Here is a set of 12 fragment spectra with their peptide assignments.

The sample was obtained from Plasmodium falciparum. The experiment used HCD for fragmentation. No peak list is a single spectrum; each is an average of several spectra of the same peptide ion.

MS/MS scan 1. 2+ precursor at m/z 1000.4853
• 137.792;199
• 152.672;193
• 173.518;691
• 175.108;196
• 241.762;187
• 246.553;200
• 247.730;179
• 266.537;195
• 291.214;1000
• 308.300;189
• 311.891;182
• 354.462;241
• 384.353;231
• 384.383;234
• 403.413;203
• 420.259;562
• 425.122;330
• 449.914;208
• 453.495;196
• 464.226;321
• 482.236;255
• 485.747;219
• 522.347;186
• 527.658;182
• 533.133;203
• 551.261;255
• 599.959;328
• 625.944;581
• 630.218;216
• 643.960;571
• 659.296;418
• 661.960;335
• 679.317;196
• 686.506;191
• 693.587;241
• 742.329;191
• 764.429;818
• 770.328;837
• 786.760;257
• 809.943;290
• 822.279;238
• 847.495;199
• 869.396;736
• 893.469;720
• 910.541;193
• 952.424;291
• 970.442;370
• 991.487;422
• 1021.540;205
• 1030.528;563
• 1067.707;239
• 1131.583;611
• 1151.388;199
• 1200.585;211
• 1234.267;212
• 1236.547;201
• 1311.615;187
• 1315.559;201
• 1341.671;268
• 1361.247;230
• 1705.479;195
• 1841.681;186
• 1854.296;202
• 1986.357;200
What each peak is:
| m/z | ion |
|---|---|
| 291.21 | y1 |
| 420.26 | y2 |
| 764.43 | y6 |
| 893.47 | y7 |
| 1030.53 | y8 |
| 1131.58 | y9 |
| 482.24 | b3 |
| 770.33 | b5 |
| 869.40 | b6 |
| 970.44 | b7 |
| 1236.55 | b9 |
| 1341.67 | y11-NH3 |
| 464.23 | b3-H2O |
| 952.42 | b7-H2O |
| 742.33 | a5 |
| 991.49 | precursor-H2O++ |
Match: (itraq4)-SYSC(cam)QVTHEGSTVEK(itraq4)
Assignment confidence: very strong, 99%

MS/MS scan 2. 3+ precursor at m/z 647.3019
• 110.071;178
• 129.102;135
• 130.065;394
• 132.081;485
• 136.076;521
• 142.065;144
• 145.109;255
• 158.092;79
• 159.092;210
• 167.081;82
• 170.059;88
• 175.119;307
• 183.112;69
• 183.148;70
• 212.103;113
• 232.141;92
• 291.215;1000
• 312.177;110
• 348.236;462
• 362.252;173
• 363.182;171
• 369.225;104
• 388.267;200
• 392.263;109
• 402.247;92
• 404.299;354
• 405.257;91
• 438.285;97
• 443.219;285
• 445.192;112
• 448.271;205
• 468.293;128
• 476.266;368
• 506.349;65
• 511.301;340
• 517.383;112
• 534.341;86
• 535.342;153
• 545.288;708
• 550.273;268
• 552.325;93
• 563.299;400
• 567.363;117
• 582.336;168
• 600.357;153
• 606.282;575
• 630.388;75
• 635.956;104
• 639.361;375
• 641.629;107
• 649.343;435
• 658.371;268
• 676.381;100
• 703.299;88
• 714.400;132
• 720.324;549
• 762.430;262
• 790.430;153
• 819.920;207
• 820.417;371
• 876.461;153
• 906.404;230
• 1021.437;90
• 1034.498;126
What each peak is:
| m/z | ion |
|---|---|
| 175.12 | y1 |
| 312.18 | y2 |
| 443.22 | y3 |
| 606.28 | y4 |
| 720.32 | y5 |
| 906.40 | y6 |
| 1021.44 | y7 |
| 232.14 | b1 |
| 363.18 | b2 |
| 476.27 | b3 |
| 563.30 | b4 |
| 676.38 | b5 |
| 790.43 | b6 |
| 1034.50 | b8 |
| 158.09 | y1-NH3 |
| 703.30 | y5-NH3 |
| 445.19 | y6-NH3++ |
| 545.29 | b4-H2O |
| 658.37 | b5-H2O |
| 448.27 | a3 |
| 762.43 | a6 |
| 641.63 | precursor-NH3+++ |
| 110.07 | imm. H |
| 136.08 | imm. Y |
| 159.09 | imm. W |
| 145.11 | intact tag |
Match: (itraq4)-SMLSLNEDWNYMHR
Assignment confidence: very strong, 99%

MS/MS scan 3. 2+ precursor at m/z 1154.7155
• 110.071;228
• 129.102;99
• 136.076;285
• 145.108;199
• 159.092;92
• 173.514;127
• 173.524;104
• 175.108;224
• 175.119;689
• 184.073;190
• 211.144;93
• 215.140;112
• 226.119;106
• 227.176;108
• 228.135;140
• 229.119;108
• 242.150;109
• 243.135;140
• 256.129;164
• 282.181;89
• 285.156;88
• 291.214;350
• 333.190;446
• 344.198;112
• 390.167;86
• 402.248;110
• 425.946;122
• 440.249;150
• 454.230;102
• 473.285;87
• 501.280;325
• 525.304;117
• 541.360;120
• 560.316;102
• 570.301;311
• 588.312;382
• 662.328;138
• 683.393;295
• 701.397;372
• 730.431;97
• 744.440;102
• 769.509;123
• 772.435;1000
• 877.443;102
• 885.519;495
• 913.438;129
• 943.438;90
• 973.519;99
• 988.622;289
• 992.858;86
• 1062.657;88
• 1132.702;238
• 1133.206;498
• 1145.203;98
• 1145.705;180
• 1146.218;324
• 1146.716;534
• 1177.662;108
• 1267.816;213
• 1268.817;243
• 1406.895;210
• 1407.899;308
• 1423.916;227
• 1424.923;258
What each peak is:
| m/z | ion |
|---|---|
| 175.12 | y1 |
| 541.36 | y4 |
| 1423.92 | y12 |
| 988.62 | y18++ |
| 333.19 | b2 |
| 501.28 | b4 |
| 588.31 | b5 |
| 701.40 | b6 |
| 772.44 | b7 |
| 885.52 | b8 |
| 1406.90 | y12-NH3 |
| 570.30 | b5-H2O |
| 683.39 | b6-H2O |
| 402.25 | a3 |
| 473.29 | a4 |
| 560.32 | a5 |
| 744.44 | a7 |
| 1145.71 | precursor-H2O++ |
| 211.14 | LP internal |
| 215.14 | LT internal |
| 227.18 | LI internal |
| 256.13 | PAS internal |
| 282.18 | ALP internal |
| 344.20 | PFV internal |
| 440.25 | PASLA internal |
| 145.11 | intact tag |
| 1146.22 | precursor-H2O++ isotope |
| 1146.72 | precursor-H2O++ 2nd isotope |
| 1407.90 | y12-NH3 isotope |
| 1424.92 | y12 isotope |
Match: (itraq4)-STPASLALPFVLILTVPLRR
Assignment confidence: strong, 90%

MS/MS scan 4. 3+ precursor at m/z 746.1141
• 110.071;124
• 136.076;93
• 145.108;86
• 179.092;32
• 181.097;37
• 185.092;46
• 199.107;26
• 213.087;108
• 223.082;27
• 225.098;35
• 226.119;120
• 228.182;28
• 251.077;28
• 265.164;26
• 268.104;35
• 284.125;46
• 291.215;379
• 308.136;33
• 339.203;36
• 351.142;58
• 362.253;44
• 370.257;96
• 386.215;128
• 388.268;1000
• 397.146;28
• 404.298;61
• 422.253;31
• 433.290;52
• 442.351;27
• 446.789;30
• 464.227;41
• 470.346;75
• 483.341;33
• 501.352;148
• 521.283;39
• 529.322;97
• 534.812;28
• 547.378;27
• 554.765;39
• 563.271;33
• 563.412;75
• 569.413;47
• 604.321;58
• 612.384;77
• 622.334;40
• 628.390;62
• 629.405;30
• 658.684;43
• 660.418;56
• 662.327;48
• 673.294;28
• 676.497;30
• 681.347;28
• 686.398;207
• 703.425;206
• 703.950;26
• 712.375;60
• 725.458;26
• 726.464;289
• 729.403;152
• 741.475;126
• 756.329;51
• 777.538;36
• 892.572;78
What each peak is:
| m/z | ion |
|---|---|
| 291.22 | y1 |
| 563.41 | y2 |
| 676.50 | y3 |
| 777.54 | y4 |
| 892.57 | y5 |
| 446.79 | y5++ |
| 529.32 | b3 |
| 265.16 | b3++ |
| 628.39 | b4 |
| 741.48 | b5 |
| 534.81 | b8++ |
| 136.08 | imm. Y |
| 145.11 | intact tag |
Match: (itraq4)-RIDVIPTEYIDTIK(itraq4)K(itraq4)
Assignment confidence: very strong, 99%

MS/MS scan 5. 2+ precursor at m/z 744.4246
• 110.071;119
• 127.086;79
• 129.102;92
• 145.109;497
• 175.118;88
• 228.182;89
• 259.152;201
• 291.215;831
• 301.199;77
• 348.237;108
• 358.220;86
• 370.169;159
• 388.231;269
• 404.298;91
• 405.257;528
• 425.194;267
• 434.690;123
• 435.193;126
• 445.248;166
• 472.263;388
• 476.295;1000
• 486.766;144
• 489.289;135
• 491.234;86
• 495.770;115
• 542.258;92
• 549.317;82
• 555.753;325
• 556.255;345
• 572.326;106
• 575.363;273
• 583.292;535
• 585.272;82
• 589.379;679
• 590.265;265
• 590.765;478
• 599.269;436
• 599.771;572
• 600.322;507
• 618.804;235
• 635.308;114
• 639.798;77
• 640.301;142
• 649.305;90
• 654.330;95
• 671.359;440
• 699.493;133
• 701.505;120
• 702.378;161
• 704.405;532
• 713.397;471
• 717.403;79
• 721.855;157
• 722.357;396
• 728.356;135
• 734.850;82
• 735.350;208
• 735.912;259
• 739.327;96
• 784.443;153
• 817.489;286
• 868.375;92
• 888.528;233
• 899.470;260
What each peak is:
| m/z | ion |
|---|---|
| 291.22 | y1 |
| 405.26 | y2 |
| 476.30 | y3 |
| 589.38 | y4 |
| 704.41 | y5 |
| 817.49 | y6 |
| 888.53 | y7 |
| 259.15 | b1 |
| 358.22 | b2 |
| 472.26 | b3 |
| 600.32 | b4 |
| 671.36 | b5 |
| 784.44 | b6 |
| 899.47 | b7 |
| 388.23 | y2-NH3 |
| 583.29 | b4-NH3 |
| 654.33 | b5-NH3 |
| 572.33 | a4 |
| 735.91 | precursor-NH3++ |
| 145.11 | intact tag |
Match: (itraq4)-NVNQAIDIANK(itraq4)
Assignment confidence: very strong, 99%

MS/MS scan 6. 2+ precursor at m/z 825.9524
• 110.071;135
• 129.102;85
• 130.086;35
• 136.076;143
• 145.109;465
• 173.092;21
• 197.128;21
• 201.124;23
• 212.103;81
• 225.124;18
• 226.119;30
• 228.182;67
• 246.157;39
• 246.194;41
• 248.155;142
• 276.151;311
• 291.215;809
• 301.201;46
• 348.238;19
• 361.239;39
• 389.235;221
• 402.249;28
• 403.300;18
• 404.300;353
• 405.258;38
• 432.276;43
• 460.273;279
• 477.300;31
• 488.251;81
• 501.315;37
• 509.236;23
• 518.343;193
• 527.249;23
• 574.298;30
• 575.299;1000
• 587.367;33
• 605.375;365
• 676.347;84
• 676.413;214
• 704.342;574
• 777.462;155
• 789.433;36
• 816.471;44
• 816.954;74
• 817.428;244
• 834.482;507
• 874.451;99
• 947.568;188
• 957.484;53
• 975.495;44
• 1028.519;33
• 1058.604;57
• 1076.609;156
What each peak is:
| m/z | ion |
|---|---|
| 291.22 | y1 |
| 404.30 | y2 |
| 518.34 | y3 |
| 605.38 | y4 |
| 676.41 | y5 |
| 777.46 | y6 |
| 834.48 | y7 |
| 947.57 | y8 |
| 1076.61 | y9 |
| 276.15 | b1 |
| 389.24 | b2 |
| 460.27 | b3 |
| 575.30 | b4 |
| 704.34 | b5 |
| 817.43 | b6 |
| 874.45 | b7 |
| 975.50 | b8 |
| 501.32 | y3-NH3 |
| 587.37 | y4-H2O |
| 816.47 | y7-H2O |
| 1058.60 | y9-H2O |
| 957.48 | b8-H2O |
| 1028.52 | b9-H2O |
| 248.16 | a1 |
| 361.24 | a2 |
| 432.28 | a3 |
| 676.35 | a5 |
| 789.43 | a6 |
| 816.95 | precursor-H2O++ |
| 173.09 | TA internal |
| 145.11 | intact tag |
Match: (itraq4)-MLADELGTASNIK(itraq4)
Assignment confidence: very strong, 99%

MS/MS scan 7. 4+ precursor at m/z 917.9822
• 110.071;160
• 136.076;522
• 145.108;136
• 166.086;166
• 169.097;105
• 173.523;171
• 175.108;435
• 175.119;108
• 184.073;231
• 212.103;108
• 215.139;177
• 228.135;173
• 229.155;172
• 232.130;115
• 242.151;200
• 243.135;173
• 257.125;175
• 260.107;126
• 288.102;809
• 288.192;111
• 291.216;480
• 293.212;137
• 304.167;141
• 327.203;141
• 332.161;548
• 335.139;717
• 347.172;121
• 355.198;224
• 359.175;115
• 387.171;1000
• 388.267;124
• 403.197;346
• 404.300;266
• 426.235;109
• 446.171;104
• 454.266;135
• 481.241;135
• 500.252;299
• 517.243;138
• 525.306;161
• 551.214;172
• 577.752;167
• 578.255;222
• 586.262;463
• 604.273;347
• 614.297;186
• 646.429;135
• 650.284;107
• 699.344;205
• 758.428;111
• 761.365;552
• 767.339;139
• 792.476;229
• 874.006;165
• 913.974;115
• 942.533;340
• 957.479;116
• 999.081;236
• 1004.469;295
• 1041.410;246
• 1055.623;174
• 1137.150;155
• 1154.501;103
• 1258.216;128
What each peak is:
| m/z | ion |
|---|---|
| 291.22 | y1 |
| 404.30 | y2 |
| 646.43 | y4 |
| 792.48 | y10++ |
| 874.01 | y11++ |
| 942.53 | y12++ |
| 999.08 | y13++ |
| 1055.62 | y14++ |
| 1137.15 | y15++ |
| 1258.22 | y17++ |
| 767.34 | b6 |
| 1041.41 | b8 |
| 1154.50 | b9 |
| 110.07 | imm. H |
| 136.08 | imm. Y |
| 145.11 | intact tag |
Match: (itraq4)-SSTSMEC(cam)NILEYLLHYFNK(itraq4)YQLEIIK(itraq4)
Assignment confidence: strong, 90%

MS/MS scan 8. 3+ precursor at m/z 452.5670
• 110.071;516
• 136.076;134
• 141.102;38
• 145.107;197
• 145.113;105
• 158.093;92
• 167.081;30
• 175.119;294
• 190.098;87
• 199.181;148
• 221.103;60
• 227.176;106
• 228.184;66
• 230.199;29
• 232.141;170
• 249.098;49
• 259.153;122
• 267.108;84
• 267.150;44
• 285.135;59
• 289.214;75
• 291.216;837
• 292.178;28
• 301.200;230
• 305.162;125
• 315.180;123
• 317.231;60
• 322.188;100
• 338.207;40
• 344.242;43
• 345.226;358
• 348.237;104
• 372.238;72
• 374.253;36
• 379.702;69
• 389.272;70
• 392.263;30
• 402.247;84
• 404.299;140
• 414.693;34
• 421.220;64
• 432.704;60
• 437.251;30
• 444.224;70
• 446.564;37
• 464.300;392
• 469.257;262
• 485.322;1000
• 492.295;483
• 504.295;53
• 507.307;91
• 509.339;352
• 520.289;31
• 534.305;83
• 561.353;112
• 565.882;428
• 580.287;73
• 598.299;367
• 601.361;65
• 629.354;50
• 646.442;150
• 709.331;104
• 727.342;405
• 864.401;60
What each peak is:
| m/z | ion |
|---|---|
| 175.12 | y1 |
| 322.19 | y2 |
| 469.26 | y3 |
| 598.30 | y4 |
| 727.34 | y5 |
| 864.40 | y6 |
| 432.70 | y6++ |
| 232.14 | b1 |
| 345.23 | b2 |
| 492.30 | b3 |
| 629.35 | b4 |
| 315.18 | b4++ |
| 379.70 | b5++ |
| 444.22 | b6++ |
| 158.09 | y1-NH3 |
| 305.16 | y2-NH3 |
| 580.29 | y4-H2O |
| 709.33 | y5-H2O |
| 317.23 | a2 |
| 464.30 | a3 |
| 601.36 | a4 |
| 446.56 | precursor-H2O+++ |
| 249.10 | HE-H2O internal |
| 267.11 | HE internal |
| 285.14 | FH internal |
| 110.07 | imm. H |
| 145.11 | intact tag |
Match: (itraq4)-SLFHEEFFR
Assignment confidence: very strong, 99%

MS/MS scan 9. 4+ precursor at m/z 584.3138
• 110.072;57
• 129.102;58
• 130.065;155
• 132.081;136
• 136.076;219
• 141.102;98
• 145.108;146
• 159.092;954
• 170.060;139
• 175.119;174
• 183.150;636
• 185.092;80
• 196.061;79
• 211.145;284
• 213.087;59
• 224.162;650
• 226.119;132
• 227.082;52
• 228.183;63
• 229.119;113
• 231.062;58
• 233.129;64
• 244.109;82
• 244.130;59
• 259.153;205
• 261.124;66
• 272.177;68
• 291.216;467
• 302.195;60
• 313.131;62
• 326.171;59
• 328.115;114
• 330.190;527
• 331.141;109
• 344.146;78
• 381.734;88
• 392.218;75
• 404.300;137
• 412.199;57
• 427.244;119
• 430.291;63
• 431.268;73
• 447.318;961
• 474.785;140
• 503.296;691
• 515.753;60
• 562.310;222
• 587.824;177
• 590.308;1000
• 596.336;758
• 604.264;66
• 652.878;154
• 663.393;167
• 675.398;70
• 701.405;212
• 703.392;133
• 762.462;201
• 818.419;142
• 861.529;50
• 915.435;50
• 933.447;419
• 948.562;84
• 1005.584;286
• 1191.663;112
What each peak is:
| m/z | ion |
|---|---|
| 175.12 | y1 |
| 447.32 | y2 |
| 224.16 | y2++ |
| 663.39 | y4 |
| 762.46 | y5 |
| 381.73 | y5++ |
| 861.53 | y6 |
| 431.27 | y6++ |
| 948.56 | y7 |
| 474.79 | y7++ |
| 1005.58 | y8 |
| 503.30 | y8++ |
| 1191.66 | y9 |
| 596.34 | y9++ |
| 652.88 | y10++ |
| 701.41 | y11++ |
| 259.15 | b1 |
| 330.19 | b2 |
| 427.24 | b3 |
| 590.31 | b4 |
| 703.39 | b5 |
| 818.42 | b6 |
| 933.45 | b7 |
| 430.29 | y2-NH3 |
| 587.82 | y9-NH3++ |
| 915.44 | b7-H2O |
| 302.20 | a2 |
| 562.31 | a4 |
| 675.40 | a5 |
| 183.15 | PL-CO internal |
| 185.09 | DP-CO internal |
| 211.15 | PL internal |
| 213.09 | DP internal |
| 226.12 | GSV-H2O internal |
| 229.12 | ID internal |
| 231.06 | DD internal |
| 233.13 | PY-CO internal |
| 244.11 | WG internal |
| 244.13 | GSV internal |
| 261.12 | PY internal |
| 313.13 | WGS-H2O internal |
| 326.17 | DPL internal |
| 328.12 | DDP internal |
| 331.14 | WGS internal |
| 344.15 | IDD internal |
| 604.26 | PYIDD internal |
| 136.08 | imm. Y |
| 159.09 | imm. W |
| 145.11 | intact tag |
Match: (itraq4)-NAPYIDDPLWGSVVTDK(itraq4)R
Assignment confidence: very strong, 99%

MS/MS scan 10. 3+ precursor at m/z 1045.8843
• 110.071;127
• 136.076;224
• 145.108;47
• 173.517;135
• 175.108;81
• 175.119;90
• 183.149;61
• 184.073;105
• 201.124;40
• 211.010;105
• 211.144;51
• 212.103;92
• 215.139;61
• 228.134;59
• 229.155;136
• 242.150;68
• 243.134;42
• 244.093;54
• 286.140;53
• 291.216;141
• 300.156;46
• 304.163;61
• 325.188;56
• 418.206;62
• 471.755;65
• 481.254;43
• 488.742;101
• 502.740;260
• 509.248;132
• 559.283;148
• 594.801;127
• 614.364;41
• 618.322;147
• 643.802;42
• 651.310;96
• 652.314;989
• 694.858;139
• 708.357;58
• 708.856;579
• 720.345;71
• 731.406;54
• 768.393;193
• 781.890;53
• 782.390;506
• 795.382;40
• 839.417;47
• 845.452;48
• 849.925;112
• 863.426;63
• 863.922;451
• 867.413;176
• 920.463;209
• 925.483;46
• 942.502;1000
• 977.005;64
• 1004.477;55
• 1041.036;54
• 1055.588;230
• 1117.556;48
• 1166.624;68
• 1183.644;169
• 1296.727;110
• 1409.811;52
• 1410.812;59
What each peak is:
| m/z | ion |
|---|---|
| 175.12 | y1 |
| 304.16 | y2 |
| 418.21 | y3 |
| 618.32 | y5 |
| 731.41 | y6 |
| 845.45 | y7 |
| 942.50 | y8 |
| 471.76 | y8++ |
| 1055.59 | y9 |
| 1183.64 | y10 |
| 1296.73 | y11 |
| 1409.81 | y12 |
| 509.25 | b3 |
| 720.35 | b5 |
| 867.41 | b6 |
| 1004.48 | b7 |
| 502.74 | b7++ |
| 1117.56 | b8 |
| 559.28 | b8++ |
| 594.80 | b9++ |
| 652.31 | b10++ |
| 708.86 | b11++ |
| 782.39 | b12++ |
| 863.92 | b13++ |
| 920.46 | b14++ |
| 977.01 | b15++ |
| 1041.04 | b16++ |
| 925.48 | y8-NH3 |
| 1166.62 | y10-NH3 |
| 643.80 | b10-NH3++ |
| 481.25 | a3 |
| 839.42 | a6 |
| 183.15 | LP-CO internal |
| 201.12 | IS internal |
| 211.14 | LP internal |
| 212.10 | PN internal |
| 228.13 | NI internal |
| 242.15 | LQ internal |
| 244.09 | NE internal |
| 300.16 | LAD internal |
| 325.19 | LPN internal |
| 110.07 | imm. H |
| 136.08 | imm. Y |
| 145.11 | intact tag |
| 1410.81 | y12 isotope |
Match: (itraq4)-NSYPNFHLADLFYLLQLPNISINER
Assignment confidence: very strong, 99%

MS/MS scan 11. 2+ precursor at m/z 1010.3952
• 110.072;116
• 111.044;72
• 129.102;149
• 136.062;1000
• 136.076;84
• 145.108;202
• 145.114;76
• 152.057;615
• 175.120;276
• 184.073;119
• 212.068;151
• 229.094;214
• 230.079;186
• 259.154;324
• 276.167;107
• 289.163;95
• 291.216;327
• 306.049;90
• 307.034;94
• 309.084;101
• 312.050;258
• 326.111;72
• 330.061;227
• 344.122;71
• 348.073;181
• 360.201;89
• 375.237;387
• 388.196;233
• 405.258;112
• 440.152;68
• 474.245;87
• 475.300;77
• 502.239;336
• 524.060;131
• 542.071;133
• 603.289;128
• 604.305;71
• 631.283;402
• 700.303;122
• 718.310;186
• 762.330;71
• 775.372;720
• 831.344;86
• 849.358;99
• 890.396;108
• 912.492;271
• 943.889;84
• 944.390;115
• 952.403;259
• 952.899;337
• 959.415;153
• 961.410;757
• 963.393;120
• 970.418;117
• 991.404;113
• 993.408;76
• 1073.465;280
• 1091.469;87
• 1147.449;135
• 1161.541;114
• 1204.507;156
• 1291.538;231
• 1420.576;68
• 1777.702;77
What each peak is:
| m/z | ion |
|---|---|
| 175.12 | y1 |
| 276.17 | y2 |
| 375.24 | y3 |
| 604.31 | y5 |
| 775.37 | y7 |
| 890.40 | y8 |
| 259.15 | b1 |
| 388.20 | b2 |
| 502.24 | b3 |
| 631.28 | b4 |
| 718.31 | b5 |
| 849.36 | b6 |
| 963.39 | b7 |
| 959.42 | y9-H3PO4 |
| 1073.47 | y10-H3PO4 |
| 1291.54 | y12-H3PO4 |
| 1420.58 | y13-H3PO4 |
| 700.30 | b5-H2O |
| 831.34 | b6-H2O |
| 1147.45 | b9-H3PO4 |
| 360.20 | a2 |
| 474.25 | a3 |
| 603.29 | a4 |
| 961.41 | precursor-H3PO4++ |
| 229.09 | NN internal |
| 230.08 | ND internal |
| 344.12 | NND internal |
| 145.11 | intact tag |
Match: (itraq4)-NENESMNS(ph)DGNNDVTR
Assignment confidence: very strong, 99%

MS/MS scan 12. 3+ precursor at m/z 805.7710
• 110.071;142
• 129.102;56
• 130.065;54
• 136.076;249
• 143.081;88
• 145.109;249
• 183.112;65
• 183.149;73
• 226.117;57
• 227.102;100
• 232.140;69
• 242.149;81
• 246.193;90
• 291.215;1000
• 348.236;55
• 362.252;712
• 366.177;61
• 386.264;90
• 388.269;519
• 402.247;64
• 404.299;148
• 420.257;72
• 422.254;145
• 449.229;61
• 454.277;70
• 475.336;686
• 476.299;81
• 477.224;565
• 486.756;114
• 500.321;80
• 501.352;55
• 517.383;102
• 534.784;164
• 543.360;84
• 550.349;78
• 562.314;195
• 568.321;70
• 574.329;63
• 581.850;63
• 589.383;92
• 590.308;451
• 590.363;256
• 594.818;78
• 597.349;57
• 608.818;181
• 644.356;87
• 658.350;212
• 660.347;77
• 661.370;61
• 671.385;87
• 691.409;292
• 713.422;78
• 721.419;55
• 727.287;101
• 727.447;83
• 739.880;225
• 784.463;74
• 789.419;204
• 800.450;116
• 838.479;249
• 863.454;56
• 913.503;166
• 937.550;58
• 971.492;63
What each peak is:
| m/z | ion |
|---|---|
| 291.22 | y1 |
| 362.25 | y2 |
| 475.34 | y3 |
| 590.36 | y4 |
| 691.41 | y5 |
| 838.48 | y6 |
| 937.55 | y7 |
| 800.45 | y12++ |
| 232.14 | b1 |
| 477.22 | b3 |
| 590.31 | b4 |
| 486.76 | b7++ |
| 608.82 | b9++ |
| 658.35 | b10++ |
| 739.88 | b11++ |
| 789.42 | b12++ |
| 449.23 | a3 |
| 562.31 | a4 |
| 227.10 | PE internal |
| 136.08 | imm. Y |
| 145.11 | intact tag |
Match: (itraq4)-SMNLPERPFVYVFTDIAK(itraq4)
Assignment confidence: very strong, 99%